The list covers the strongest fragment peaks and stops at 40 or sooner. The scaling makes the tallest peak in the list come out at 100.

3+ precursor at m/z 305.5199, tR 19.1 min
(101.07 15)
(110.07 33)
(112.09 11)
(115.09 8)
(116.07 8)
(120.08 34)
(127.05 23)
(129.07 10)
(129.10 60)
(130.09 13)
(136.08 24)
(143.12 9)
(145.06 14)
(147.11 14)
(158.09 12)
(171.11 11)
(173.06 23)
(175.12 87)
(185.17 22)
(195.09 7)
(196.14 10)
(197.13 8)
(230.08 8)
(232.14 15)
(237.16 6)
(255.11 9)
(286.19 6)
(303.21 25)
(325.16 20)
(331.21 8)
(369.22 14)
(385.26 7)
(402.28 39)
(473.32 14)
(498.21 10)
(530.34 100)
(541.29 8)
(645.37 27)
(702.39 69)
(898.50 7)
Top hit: VLGDGAVKR
ID confidence: near certain
Theoretical neutral mass: 913.5345 Da
Protein match: DNA repair protein RadA (radA, A0AA87TFH8)
Residues the ladder does not order: V1-L2
Peak annotations:
(101.07 15) (int. GA-CO)
(110.07 33) (?)
(112.09 11) (imm. R-NH3)
(115.09 8) (?)
(116.07 8) (?)
(120.08 34) (?)
(127.05 23) (?)
(129.07 10) (int. GA)
(129.10 60) (?)
(130.09 13) (?)
(136.08 24) (?)
(143.12 9) (int. LG-CO)
(145.06 14) (int. GD-CO)
(147.11 14) (?)
(158.09 12) (y(1)-NH3)
(171.11 11) (int. LG)
(173.06 23) (int. GD)
(175.12 87) (y(1))
(185.17 22) (a(2))
(195.09 7) (?)
(196.14 10) (?)
(197.13 8) (?)
(230.08 8) (int. GDG)
(232.14 15) (?)
(237.16 6) (y(4)++)
(255.11 9) (?)
(286.19 6) (y(2)-NH3)
(303.21 25) (y(2))
(325.16 20) (?)
(331.21 8) (?)
(369.22 14) (?)
(385.26 7) (y(3)-NH3)
(402.28 39) (y(3))
(473.32 14) (y(4))
(498.21 10) (?)
(530.34 100) (y(5))
(541.29 8) (?)
(645.37 27) (y(6))
(702.39 69) (y(7))
(898.50 7) (?)

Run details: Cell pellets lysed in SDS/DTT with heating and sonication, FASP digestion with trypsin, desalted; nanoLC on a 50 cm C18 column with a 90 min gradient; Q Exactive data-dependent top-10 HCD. Conditions of this sample: material: cell pellet. Enzymatic digestion was performed using trypsin. Measurements were performed with Q Exactive as the instrument.